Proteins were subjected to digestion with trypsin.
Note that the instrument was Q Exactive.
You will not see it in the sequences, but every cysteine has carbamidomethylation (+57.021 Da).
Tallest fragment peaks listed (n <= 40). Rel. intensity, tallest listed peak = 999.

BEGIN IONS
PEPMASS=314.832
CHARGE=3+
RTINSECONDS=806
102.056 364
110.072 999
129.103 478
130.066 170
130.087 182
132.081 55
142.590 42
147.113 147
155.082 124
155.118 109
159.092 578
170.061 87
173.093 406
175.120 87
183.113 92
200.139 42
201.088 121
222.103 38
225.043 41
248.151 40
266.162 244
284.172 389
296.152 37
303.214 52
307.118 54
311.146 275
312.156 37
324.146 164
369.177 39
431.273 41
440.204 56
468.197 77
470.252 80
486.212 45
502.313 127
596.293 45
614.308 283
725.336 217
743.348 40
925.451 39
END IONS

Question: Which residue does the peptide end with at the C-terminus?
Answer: Lysine [K].

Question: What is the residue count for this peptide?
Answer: 8 amino acid residues.

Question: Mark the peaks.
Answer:
ion	m/z
y1+ +K	147.113
y2+ +H	284.172
y2++	142.590
y3+ +W	470.252
y5+ +GS	614.308
y6+ +E	743.348
b2+ +KA	200.139
y1-H2O+	129.103
y1-NH3+	130.087
y2-H2O+	266.162
y5-H2O+	596.293
y6-H2O+	725.336
b2-NH3+	183.113
b3-NH3+	312.156
b4-NH3+	369.177
int. AE-CO	173.093
int. AE	201.088
int. WH-CO	296.152
int. WH	324.146
int. GSWH	468.197
immonium E	102.056
immonium H	110.072
immonium W	159.092

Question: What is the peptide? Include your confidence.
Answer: {"KAEGSWHK": "confident"}